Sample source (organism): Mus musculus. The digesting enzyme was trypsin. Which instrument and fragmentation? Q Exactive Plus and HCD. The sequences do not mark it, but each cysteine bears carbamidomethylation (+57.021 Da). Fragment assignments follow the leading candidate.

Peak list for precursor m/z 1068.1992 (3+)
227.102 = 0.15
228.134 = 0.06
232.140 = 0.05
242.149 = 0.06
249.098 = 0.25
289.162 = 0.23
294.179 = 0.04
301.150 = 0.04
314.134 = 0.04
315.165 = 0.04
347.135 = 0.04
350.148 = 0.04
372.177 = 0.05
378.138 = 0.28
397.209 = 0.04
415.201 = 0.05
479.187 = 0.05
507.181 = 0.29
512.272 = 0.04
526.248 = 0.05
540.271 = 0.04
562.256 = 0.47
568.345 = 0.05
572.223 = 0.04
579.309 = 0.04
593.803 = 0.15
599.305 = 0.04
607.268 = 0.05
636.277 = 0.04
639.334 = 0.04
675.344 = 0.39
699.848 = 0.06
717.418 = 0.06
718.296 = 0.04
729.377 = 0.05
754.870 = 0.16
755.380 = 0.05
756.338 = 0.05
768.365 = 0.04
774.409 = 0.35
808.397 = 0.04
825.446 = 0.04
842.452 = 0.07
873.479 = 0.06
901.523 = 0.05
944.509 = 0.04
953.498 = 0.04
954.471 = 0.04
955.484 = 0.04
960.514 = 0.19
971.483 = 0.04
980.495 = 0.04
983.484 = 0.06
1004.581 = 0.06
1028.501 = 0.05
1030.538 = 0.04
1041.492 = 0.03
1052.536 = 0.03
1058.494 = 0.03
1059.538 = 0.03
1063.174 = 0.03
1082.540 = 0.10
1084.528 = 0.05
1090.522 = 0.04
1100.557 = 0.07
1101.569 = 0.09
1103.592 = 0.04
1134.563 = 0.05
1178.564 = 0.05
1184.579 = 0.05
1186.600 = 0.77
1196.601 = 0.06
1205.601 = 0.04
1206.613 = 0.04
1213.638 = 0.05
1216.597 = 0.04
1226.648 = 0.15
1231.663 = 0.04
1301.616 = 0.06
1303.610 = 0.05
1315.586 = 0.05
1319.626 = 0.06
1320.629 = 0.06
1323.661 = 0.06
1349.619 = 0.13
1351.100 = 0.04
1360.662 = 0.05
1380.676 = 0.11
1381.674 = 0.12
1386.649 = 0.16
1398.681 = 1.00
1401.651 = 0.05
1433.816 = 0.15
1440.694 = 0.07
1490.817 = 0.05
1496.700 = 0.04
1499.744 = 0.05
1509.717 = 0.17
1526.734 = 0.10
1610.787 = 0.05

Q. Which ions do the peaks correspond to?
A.
227.102,PE internal
228.134,LN internal
232.140,y2
289.162,y3
301.150,NSV internal
314.134,PES internal
315.165,SLN internal
372.177,LEE internal
397.209,b4-H2O
512.272,PESVV internal
562.256,y6
593.803,y12^2
675.344,y7
699.848,y14^2
729.377,b7
754.870,y15-H2O^2
774.409,y8
825.446,b8-NH3
842.452,b8
873.479,y9
953.498,b9-H2O
954.471,b9-NH3
960.514,y10
1082.540,b10-H2O
1100.557,b10
1186.600,y12
1196.601,b11-NH3
1213.638,b11
1301.616,y13
1380.676,y14-H2O
1381.674,y14-NH3
1398.681,y14
1499.744,y28-H2O^2
1509.717,y15-NH3
1526.734,y15

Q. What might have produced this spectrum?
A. {"SVLDSLNLEEIYNSVQPDPESVVLGTDGGR": "very high"}

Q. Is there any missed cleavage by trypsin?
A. None were missed.

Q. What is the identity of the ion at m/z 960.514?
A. m/z 960.514, ion y10, the last 10 residues (SVVLGTDGGR), charge 1+.

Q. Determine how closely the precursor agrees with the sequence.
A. The calculated value is m/z 1068.1965, and the resulting error is +2.5 ppm.